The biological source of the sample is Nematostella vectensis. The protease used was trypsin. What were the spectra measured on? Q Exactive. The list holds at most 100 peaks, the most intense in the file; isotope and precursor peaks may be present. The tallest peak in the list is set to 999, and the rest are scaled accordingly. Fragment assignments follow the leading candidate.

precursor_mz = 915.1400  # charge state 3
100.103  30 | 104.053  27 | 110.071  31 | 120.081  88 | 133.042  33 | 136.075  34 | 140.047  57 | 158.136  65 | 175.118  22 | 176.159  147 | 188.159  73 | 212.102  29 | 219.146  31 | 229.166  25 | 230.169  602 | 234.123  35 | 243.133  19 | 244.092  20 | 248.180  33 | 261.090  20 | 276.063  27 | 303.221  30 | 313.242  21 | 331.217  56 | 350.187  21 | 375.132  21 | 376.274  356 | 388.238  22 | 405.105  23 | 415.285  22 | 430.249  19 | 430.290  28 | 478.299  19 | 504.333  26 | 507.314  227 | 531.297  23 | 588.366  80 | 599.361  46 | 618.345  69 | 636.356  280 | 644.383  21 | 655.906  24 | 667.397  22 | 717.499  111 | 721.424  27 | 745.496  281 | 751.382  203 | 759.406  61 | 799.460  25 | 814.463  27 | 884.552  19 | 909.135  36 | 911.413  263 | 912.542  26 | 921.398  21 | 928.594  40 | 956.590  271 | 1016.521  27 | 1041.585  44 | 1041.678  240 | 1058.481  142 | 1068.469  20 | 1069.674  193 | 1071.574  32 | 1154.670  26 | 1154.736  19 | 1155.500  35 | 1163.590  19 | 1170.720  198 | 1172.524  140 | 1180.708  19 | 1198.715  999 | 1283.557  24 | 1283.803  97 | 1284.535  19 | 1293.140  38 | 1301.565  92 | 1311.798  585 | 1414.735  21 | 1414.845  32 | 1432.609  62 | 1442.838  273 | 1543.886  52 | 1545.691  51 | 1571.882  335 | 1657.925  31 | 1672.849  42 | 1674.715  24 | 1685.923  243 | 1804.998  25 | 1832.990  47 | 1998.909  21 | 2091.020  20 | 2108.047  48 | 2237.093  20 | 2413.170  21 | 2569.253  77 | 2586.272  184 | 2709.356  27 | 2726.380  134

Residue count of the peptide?
Length: 17 residues.

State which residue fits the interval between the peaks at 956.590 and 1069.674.
The distance between the peaks is 113.084, which fits the residue mass of leucine or isoleucine (L/I), 113.084.

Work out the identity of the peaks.
  376.27 y1
  507.31 y2
  636.36 y3
  751.38 y4
  911.41 y5
  1058.48 y6
  1172.52 y7
  1301.57 y8
  1432.61 y9
  1545.69 y10
  1998.91 y14
  2413.17 y16
  331.22 b1
  388.24 b2
  745.50 b3
  956.59 b5
  1069.67 b6
  1198.72 b7
  1311.80 b8
  1442.84 b9
  1571.88 b10
  1685.92 b11
  1832.99 b12
  2108.05 b14
  2237.09 b15
  618.35 y3-H2O
  1155.50 y7-NH3
  1283.56 y8-H2O
  1284.54 y8-NH3
  1180.71 b7-H2O
  2091.02 b14-NH3
  303.22 a1
  717.50 a3
  928.59 a5
  1041.68 a6
  1170.72 a7
  1283.80 a8
  1414.85 a9
  1543.89 a10
  1657.93 a11
  1805.00 a12
  909.14 prec-H2O^3
  212.10 internal PN
  243.13 internal IE
  244.09 internal EN
  261.09 internal ME
  276.06 internal C[Carbamidomethyl]D
  375.13 internal MEN
  405.11 internal C[Carbamidomethyl]DE
  415.29 internal GK[TMT6plex]
  104.05 Imm-M
  120.08 Imm-F
  133.04 Imm-C(cam)
  230.17 intact tag

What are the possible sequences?
[TMT6plex]-TGK[TMT6plex]PNIELMENFC[Carbamidomethyl]DEMK[TMT6plex] (0.99)

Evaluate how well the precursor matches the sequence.
Theoretical m/z 915.1406; mass error -0.6 ppm.